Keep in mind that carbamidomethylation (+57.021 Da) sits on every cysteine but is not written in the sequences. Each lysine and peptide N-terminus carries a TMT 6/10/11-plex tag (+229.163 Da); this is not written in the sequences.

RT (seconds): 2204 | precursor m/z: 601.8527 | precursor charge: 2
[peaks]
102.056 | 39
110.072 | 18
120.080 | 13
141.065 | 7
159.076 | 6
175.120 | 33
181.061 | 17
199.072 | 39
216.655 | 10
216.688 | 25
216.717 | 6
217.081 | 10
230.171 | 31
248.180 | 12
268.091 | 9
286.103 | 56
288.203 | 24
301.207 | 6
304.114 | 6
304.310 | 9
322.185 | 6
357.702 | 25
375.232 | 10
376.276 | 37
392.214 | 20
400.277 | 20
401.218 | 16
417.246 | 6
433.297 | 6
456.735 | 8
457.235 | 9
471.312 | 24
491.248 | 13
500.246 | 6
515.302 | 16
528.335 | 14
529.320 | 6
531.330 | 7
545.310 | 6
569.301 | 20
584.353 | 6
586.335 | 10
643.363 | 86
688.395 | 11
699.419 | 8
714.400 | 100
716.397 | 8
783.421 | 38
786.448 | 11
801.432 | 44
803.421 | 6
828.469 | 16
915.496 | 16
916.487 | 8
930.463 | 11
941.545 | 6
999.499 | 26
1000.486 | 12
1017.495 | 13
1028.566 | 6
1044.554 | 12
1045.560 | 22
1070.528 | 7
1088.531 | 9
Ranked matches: {"GLDAIELSR": "90%"}
PTMs: only the fixed ones
Monoisotopic mass: 1201.6869 Da
Error: +3.2 ppm
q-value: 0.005
From protein: Leucine-rich PPR motif-containing protein, mitochondrial (Lrpprc, Q5SGE0)
Protein positions: 1166-1174
Organism: Rattus norvegicus
Precursor neutral mass: 1201.691 Da
Stretches of unproven order: none
Assignments: 175.120 -> y_1, 375.232 -> y_3, 688.395 -> y_6, 803.421 -> y_7, 916.487 -> y_8, 400.277 -> b_2, 515.302 -> b_3, 586.335 -> b_4, 699.419 -> b_5, 828.469 -> b_6, 941.545 -> b_7, 1028.566 -> b_8, 102.056 -> immonium E, 230.171 -> intact tag

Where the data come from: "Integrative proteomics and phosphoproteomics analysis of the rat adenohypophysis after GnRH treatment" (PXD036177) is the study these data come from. Sample species: Rattus norvegicus. Experimental condition: material: adenohypophysis; multiplexed conditions: negative control and GnRH (gonadorelin) treated. Proteolytic enzyme: trypsin. Instrument: Q Exactive HF; fragmentation: HCD.